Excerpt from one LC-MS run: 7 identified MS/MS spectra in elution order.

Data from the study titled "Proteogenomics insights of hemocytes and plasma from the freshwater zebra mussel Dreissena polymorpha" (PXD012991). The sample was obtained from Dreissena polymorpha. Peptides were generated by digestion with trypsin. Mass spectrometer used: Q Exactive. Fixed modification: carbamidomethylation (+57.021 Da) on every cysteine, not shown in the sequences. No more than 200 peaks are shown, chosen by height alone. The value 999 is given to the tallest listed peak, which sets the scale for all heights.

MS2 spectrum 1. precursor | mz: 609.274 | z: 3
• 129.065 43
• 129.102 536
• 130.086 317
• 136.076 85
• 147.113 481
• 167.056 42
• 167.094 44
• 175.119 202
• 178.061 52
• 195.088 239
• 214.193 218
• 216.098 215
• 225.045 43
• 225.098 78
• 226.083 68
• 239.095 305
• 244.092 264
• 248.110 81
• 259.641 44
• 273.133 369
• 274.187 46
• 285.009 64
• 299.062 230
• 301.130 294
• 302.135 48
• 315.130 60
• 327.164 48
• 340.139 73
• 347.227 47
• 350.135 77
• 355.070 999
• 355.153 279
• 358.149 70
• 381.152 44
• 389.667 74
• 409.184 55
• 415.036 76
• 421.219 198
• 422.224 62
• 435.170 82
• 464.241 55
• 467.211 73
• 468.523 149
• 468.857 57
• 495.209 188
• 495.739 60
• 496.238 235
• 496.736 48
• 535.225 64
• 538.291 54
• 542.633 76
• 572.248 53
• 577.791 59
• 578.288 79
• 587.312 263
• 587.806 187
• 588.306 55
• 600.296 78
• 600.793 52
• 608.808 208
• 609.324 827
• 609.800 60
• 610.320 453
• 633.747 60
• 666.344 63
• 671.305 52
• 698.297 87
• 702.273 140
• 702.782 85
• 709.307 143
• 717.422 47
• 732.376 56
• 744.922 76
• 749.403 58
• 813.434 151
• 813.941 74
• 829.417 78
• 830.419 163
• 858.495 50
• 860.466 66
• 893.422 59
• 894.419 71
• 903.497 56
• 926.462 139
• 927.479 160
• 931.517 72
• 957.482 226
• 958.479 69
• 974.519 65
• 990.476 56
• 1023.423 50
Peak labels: 147.113 (y1); 538.291 (y4); 666.344 (y5); 957.482 (y8); 301.130 (b2); 358.149 (b3); 495.209 (b4); 248.110 (b4^2); 709.307 (b6); 355.153 (b6^2); 435.170 (b7^2); 1023.423 (b9); 702.273 (b12^2); 129.102 (y1-H2O); 130.086 (y1-NH3); 340.139 (b3-H2O); 273.133 (a2); 381.152 (internal HQD); 409.184 (internal GHVD); 535.225 (internal PGHQD); 136.076 (imm Y); 302.135 (b2 iso1); 958.479 (y8 iso1)
Assignment: HYGHVDCPGHQDYIK 99%
Mods: only the fixed ones
Measured neutral mass: 1824.800 Da

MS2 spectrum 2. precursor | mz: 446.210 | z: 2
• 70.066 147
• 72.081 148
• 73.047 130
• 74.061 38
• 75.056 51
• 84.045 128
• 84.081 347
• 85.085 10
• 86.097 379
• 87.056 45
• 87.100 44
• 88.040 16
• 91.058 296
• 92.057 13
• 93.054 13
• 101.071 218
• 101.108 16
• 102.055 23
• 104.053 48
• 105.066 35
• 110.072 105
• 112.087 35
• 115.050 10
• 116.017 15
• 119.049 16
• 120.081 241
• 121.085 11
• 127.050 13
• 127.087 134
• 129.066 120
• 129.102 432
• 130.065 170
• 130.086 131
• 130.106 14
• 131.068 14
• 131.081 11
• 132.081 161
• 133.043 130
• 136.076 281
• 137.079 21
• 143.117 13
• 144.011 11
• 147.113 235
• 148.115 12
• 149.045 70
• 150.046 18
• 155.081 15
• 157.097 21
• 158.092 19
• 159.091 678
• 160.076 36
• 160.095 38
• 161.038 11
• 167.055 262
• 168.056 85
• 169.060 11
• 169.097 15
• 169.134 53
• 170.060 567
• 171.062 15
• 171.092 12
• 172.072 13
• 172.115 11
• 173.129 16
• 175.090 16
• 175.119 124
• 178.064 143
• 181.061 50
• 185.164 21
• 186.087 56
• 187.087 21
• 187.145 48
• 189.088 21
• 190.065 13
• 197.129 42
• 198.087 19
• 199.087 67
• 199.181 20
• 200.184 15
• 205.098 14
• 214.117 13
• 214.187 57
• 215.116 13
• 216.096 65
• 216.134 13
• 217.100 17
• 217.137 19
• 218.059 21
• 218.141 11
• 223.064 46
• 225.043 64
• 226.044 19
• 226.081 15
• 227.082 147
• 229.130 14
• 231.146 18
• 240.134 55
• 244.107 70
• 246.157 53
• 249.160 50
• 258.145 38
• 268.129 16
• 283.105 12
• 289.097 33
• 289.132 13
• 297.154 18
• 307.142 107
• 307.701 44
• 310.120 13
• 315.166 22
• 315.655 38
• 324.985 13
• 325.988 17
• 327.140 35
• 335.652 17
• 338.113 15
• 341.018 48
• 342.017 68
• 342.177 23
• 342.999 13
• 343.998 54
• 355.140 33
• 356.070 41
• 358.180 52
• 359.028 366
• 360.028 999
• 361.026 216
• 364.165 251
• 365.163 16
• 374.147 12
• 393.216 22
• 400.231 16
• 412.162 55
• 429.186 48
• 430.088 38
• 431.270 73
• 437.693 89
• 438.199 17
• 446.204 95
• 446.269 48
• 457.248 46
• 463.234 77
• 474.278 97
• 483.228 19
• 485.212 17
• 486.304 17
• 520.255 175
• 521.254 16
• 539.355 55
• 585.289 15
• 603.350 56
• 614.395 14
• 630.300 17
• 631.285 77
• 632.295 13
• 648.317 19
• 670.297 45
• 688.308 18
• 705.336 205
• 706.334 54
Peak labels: 147.113 (y1); 307.142 (y2); 364.165 (y3); 463.234 (y4); 520.255 (y5); 648.317 (y6); 705.336 (y7); 244.107 (b2); 429.186 (b4); 129.102 (y1-H2O); 130.086 (y1-NH3); 289.132 (y2-H2O); 631.285 (y6-NH3); 688.308 (y7-NH3); 355.140 (b3-NH3); 412.162 (b4-NH3); 437.693 (precursor-NH3^2); 214.117 (internal GVG); 342.177 (internal GQGV); 374.147 (internal GVGC); 72.081 (imm V); 84.045 (imm Q-NH3); 84.081 (imm K-NH3); 101.071 (imm Q); 101.108 (imm K); 133.043 (imm C(cam)); 159.091 (imm W); 85.085 (imm K-NH3 iso1); 130.106 (y1-H2O iso1); 148.115 (y1 iso1); 160.095 (imm W iso1); 438.199 (precursor-NH3^2 iso1); 521.254 (y5 iso1); 706.334 (y7 iso1)
Assignment: WGQGVGCK 99%
Mods: only the fixed ones
Measured neutral mass: 890.405 Da

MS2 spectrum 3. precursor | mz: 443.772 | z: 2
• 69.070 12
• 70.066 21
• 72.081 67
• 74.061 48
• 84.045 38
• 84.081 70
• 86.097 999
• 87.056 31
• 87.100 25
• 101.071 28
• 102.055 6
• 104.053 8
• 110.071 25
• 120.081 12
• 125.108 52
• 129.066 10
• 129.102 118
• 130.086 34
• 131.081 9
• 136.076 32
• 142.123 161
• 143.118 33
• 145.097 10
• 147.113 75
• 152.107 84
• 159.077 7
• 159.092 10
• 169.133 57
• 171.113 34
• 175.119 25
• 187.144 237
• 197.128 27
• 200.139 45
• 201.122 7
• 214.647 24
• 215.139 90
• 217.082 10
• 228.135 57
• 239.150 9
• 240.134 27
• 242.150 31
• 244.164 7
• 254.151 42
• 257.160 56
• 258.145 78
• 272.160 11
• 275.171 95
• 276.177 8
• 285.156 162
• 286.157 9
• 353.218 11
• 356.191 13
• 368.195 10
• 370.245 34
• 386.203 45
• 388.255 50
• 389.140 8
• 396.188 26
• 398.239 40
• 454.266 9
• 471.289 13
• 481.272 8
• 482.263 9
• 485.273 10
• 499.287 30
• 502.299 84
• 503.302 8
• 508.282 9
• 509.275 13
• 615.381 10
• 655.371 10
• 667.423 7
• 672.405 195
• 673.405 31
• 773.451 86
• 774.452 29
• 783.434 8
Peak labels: 147.113 (y1); 275.171 (y2); 388.255 (y3); 502.299 (y4); 615.381 (y5); 672.405 (y6); 773.451 (y7); 215.139 (b2); 272.160 (b3); 499.287 (b5); 129.102 (y1-H2O); 130.086 (y1-NH3); 257.160 (y2-H2O); 258.145 (y2-NH3); 370.245 (y3-H2O); 485.273 (y4-NH3); 655.371 (y6-NH3); 197.128 (b2-H2O); 254.151 (b3-H2O); 481.272 (b5-H2O); 482.263 (b5-NH3); 187.144 (a2); 244.164 (a3); 471.289 (a5); 131.081 (internal TG-CO); 143.118 (internal GI-CO); 159.077 (internal TG); 171.113 (internal GI); 200.139 (internal IN-CO); 228.135 (internal IN); 242.150 (internal IQ); 285.156 (internal GIN); 356.191 (internal NIQ); 386.203 (internal TGIN); 398.239 (internal GINI); 74.061 (imm T); 84.045 (imm Q-NH3); 84.081 (imm K-NH3); 86.097 (imm L/I); 87.056 (imm N); 101.071 (imm Q); 87.100 (imm L/I iso1); 276.177 (y2 iso1); 286.157 (internal GIN iso1); 503.302 (y4 iso1); 673.405 (y6 iso1); 774.452 (y7 iso1)
Assignment: LTGINIQK 99%
Mods: none
Measured neutral mass: 885.529 Da

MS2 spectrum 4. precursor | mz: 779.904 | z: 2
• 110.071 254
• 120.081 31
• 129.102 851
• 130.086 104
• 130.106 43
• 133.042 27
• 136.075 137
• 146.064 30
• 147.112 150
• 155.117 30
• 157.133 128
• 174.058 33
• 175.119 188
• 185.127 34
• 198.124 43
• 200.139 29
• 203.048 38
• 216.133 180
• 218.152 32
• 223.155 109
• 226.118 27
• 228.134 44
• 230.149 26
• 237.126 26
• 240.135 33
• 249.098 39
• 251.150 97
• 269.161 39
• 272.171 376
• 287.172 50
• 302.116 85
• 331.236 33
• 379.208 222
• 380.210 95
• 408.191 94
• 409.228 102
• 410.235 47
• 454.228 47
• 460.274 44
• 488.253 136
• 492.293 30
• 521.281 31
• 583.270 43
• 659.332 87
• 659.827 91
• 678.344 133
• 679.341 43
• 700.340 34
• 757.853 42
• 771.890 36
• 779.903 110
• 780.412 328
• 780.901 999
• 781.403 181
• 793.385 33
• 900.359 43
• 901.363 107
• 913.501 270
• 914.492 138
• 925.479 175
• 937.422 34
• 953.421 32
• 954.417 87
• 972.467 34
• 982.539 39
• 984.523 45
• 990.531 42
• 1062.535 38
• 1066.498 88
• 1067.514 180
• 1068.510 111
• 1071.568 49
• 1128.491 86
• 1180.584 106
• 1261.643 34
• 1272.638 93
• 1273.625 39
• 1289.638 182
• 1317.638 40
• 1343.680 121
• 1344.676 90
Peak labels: 147.112 (y1); 218.152 (y2); 331.236 (y3); 460.274 (y4); 913.501 (y8); 984.523 (y9); 1071.568 (y10); 1272.638 (y12); 1343.680 (y13); 216.133 (b2); 287.172 (b3); 488.253 (b5); 129.102 (y1-H2O); 130.086 (y1-NH3); 200.139 (y2-H2O); 198.124 (b2-H2O); 269.161 (b3-H2O); 779.903 (precursor^2); 454.228 (internal PNLE); 583.270 (internal PNLEE); 130.106 (y1-H2O iso1); 1344.676 (y13 iso1)
Assignment: SKASNSAPNLEELAK 99%
Mods: none
Measured neutral mass: 1557.793 Da

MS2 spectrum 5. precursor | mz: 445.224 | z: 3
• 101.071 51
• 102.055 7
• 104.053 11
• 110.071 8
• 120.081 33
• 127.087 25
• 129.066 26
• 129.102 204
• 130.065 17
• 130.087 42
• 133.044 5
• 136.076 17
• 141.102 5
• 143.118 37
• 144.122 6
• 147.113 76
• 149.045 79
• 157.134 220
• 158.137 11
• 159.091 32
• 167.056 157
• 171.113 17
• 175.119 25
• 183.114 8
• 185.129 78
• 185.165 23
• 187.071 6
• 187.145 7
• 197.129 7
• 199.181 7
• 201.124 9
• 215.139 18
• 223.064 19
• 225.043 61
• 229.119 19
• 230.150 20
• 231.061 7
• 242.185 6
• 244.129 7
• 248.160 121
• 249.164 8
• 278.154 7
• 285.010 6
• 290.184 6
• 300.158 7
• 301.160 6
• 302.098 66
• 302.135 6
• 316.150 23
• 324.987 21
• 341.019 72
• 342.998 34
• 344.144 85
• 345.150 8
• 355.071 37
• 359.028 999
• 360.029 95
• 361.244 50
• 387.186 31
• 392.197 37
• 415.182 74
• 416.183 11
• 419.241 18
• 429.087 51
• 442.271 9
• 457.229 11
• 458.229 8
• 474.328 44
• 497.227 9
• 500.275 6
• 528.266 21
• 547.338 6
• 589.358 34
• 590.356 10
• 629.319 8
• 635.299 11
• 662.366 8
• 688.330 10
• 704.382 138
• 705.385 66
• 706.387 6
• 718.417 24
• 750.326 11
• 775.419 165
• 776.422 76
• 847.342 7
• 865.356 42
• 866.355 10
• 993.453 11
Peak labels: 147.113 (y1); 278.154 (y2); 392.197 (y4); 635.299 (y6); 750.326 (y7); 865.356 (y8); 993.453 (y9); 497.227 (y9^2); 129.066 (b2); 129.102 (y1-H2O); 130.087 (y1-NH3); 847.342 (y8-H2O); 101.071 (a2); 104.053 (imm M); 159.091 (imm W); 866.355 (y8 iso1)
Assignment: GAVLKDDGWGGMK 90%
Mods: none
Measured neutral mass: 1332.650 Da
Apparently also in the isolation window: LADDLITK, 2+, precursor 444.76. Ions: 185.129 (b2); 248.160 (y2); 300.158 (b3); 361.244 (y3); 415.182 (b4); 474.328 (y4); 528.266 (b5); 589.358 (y5); 704.382 (y6); 775.419 (y7)

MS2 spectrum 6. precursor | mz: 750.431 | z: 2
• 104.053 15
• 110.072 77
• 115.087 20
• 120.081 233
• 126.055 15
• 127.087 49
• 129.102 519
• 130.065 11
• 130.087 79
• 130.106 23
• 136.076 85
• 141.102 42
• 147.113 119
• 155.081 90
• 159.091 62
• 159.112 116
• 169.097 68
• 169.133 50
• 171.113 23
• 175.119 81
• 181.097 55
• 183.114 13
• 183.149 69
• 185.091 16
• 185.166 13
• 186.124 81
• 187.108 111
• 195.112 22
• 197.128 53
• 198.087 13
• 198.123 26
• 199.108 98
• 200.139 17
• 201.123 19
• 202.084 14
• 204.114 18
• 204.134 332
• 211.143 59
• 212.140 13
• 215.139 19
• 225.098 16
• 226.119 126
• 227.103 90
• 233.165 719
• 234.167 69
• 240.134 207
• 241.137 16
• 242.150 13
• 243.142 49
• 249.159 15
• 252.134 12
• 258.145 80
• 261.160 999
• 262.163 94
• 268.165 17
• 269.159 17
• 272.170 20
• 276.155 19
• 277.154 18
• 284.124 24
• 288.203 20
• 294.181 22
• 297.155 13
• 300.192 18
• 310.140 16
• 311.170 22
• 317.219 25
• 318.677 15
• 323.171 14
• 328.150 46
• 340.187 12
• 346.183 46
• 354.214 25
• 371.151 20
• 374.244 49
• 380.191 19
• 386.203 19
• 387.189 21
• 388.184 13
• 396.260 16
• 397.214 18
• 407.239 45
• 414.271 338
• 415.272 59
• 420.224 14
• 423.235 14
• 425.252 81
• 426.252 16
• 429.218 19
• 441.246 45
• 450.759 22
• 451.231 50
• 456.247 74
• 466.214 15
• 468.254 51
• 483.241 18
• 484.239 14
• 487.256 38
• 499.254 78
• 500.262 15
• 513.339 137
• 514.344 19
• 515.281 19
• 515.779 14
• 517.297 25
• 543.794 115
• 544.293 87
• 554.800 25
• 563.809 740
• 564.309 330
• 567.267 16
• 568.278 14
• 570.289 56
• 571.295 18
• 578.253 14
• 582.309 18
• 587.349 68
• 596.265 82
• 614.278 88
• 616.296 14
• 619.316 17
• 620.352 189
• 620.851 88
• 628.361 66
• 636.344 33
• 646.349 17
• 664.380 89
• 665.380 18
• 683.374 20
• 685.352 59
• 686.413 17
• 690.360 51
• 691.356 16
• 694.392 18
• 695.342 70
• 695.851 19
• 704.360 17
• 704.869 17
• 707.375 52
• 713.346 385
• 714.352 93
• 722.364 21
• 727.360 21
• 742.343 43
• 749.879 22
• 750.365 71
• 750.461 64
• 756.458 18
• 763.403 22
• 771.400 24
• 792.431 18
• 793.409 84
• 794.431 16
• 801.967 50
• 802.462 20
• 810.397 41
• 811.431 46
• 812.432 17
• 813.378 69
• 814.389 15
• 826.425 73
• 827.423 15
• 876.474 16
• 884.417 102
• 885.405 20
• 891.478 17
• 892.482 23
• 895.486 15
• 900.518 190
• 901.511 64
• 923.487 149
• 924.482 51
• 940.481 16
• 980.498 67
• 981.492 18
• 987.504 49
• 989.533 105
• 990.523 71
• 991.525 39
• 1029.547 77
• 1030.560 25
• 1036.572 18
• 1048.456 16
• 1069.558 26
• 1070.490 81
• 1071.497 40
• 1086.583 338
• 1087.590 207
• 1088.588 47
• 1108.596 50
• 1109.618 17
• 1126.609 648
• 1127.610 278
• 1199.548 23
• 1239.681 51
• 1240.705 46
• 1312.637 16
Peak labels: 147.113 (y1); 204.134 (y2); 317.219 (y3); 414.271 (y4); 513.339 (y5); 628.361 (y6); 756.458 (y7); 900.518 (y9); 450.759 (y9^2); 1029.547 (y10); 515.281 (y10^2); 1126.609 (y11); 563.809 (y11^2); 1239.681 (y12); 620.352 (y12^2); 261.160 (b2); 374.244 (b3); 987.504 (b9); 1086.583 (b10); 543.794 (b10^2); 129.102 (y1-H2O); 130.087 (y1-NH3); 186.124 (y2-H2O); 187.108 (y2-NH3); 300.192 (y3-NH3); 396.260 (y4-H2O); 1108.596 (y11-H2O); 554.800 (y11-H2O^2); 1069.558 (b10-NH3); 233.165 (a2); 169.133 (internal VP-CO); 171.113 (internal IG); 183.149 (internal LP-CO); 197.128 (internal VP); 199.108 (internal PE-CO); 211.143 (internal LP); 227.103 (internal PE); 268.165 (internal PIG); 284.124 (internal PEG); 340.187 (internal LPE); 388.184 (internal GSKD); 487.256 (internal FLPE); 499.254 (internal PEGSK); 614.278 (internal PEGSKD); 120.081 (imm F); 130.106 (y1-H2O iso1); 234.167 (a2 iso1); 262.163 (b2 iso1); 415.272 (y4 iso1); 514.344 (y5 iso1); 515.779 (y10^2 iso1); 544.293 (b10^2 iso1); 564.309 (y11^2 iso1); 620.851 (y12^2 iso1); 1087.590 (b10 iso1); 1088.588 (b10 iso2); 1127.610 (y11 iso1)
Assignment: IFLPEGSKDVPIGK 90%
Mods: none
Measured neutral mass: 1498.847 Da

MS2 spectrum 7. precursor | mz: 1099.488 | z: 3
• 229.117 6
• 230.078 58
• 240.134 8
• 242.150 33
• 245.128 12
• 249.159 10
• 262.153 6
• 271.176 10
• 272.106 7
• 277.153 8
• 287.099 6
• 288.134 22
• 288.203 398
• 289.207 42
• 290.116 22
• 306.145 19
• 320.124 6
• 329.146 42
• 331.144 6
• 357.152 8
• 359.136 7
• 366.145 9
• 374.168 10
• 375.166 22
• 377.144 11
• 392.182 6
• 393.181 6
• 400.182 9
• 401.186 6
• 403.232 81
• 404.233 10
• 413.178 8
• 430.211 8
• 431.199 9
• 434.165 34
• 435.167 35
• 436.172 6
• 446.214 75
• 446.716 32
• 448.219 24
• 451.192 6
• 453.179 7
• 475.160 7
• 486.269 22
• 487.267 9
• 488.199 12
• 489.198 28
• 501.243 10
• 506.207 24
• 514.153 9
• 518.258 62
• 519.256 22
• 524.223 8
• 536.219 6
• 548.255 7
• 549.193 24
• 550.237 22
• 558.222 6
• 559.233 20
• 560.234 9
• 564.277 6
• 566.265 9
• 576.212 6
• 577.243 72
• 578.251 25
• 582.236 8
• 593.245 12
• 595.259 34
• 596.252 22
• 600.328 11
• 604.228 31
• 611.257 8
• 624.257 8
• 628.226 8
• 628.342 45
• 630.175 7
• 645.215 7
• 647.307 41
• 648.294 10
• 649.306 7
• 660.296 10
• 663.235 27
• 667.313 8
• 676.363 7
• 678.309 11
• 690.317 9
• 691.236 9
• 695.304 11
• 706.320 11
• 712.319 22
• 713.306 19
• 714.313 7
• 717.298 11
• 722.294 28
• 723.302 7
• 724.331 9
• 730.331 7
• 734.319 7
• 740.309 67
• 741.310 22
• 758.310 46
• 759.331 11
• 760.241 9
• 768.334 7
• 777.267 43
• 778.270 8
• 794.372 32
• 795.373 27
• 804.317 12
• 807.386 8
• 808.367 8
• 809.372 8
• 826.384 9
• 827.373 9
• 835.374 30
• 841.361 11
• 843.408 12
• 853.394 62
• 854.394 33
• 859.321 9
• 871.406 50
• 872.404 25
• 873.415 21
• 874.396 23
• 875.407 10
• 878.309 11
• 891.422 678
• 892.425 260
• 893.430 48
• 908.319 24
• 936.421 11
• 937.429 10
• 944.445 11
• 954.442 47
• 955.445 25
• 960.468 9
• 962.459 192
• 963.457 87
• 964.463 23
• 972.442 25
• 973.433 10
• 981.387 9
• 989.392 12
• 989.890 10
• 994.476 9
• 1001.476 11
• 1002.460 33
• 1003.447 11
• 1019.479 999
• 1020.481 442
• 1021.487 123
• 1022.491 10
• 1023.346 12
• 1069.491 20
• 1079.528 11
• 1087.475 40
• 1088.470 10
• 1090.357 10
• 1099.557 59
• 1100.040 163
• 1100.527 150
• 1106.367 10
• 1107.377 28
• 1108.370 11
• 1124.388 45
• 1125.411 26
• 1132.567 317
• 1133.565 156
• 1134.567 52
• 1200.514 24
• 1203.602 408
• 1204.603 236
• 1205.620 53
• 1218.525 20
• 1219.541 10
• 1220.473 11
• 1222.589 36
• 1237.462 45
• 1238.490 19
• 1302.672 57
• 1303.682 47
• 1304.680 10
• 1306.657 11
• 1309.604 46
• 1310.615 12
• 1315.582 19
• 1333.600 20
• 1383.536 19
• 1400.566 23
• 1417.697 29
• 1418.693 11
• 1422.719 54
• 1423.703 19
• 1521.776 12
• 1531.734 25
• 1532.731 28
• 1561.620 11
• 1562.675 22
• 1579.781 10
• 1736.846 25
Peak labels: 288.203 (y2); 403.232 (y3); 518.258 (y4); 647.307 (y5); 794.372 (y6); 891.422 (y7); 446.214 (y7^2); 962.459 (y8); 1019.479 (y9); 1132.567 (y10); 1203.602 (y11); 1302.672 (y12); 1417.697 (y13); 1531.734 (y14); 306.145 (b3); 393.181 (b4); 524.223 (b5); 595.259 (b6); 758.310 (b7); 871.406 (b8); 972.442 (b9); 1087.475 (b10); 1218.525 (b11); 1561.620 (b14); 271.176 (y2-NH3); 874.396 (y7-NH3); 944.445 (y8-H2O); 1001.476 (y9-H2O); 1002.460 (y9-NH3); 501.243 (y9-H2O^2); 288.134 (b3-H2O); 375.166 (b4-H2O); 506.207 (b5-H2O); 577.243 (b6-H2O); 740.309 (b7-H2O); 853.394 (b8-H2O); 954.442 (b9-H2O); 1200.514 (b11-H2O); 843.408 (a8); 229.117 (internal DL); 230.078 (internal ND); 242.150 (internal AIG); 245.128 (internal PF); 249.159 (internal YL-CO); 272.106 (internal SMA-H2O); 277.153 (internal YL); 287.099 (internal NDG); 290.116 (internal SMA); 320.124 (internal DGF); 329.146 (internal NDV); 377.144 (internal FND); 400.182 (internal NDVA); 434.165 (internal NDGF); 453.179 (internal SMAY); 475.160 (internal DMNN); 489.198 (internal PFED); 604.228 (internal PFEDD); 289.207 (y2 iso1); 404.233 (y3 iso1); 446.716 (y7^2 iso1); 578.251 (b6-H2O iso1); 741.310 (b7-H2O iso1); 795.373 (y6 iso1); 854.394 (b8-H2O iso1); 872.404 (b8 iso1); 875.407 (y7-NH3 iso1); 892.425 (y7 iso1); 893.430 (y7 iso2); 955.445 (b9-H2O iso1); 963.457 (y8 iso1); 964.463 (y8 iso2); 1020.481 (y9 iso1); 1021.487 (y9 iso2); 1022.491 (y9 iso3); 1088.470 (b10 iso1); 1133.565 (y10 iso1); 1134.567 (y10 iso2); 1204.603 (y11 iso1); 1303.682 (y12 iso1); 1304.680 (y12 iso2); 1418.693 (y13 iso1); 1532.731 (y14 iso1)
Assignment: FGTSMAYLTDMNNDGFNDVAIGAPFEDDLR 99%
Mods: none
Measured neutral mass: 3295.442 Da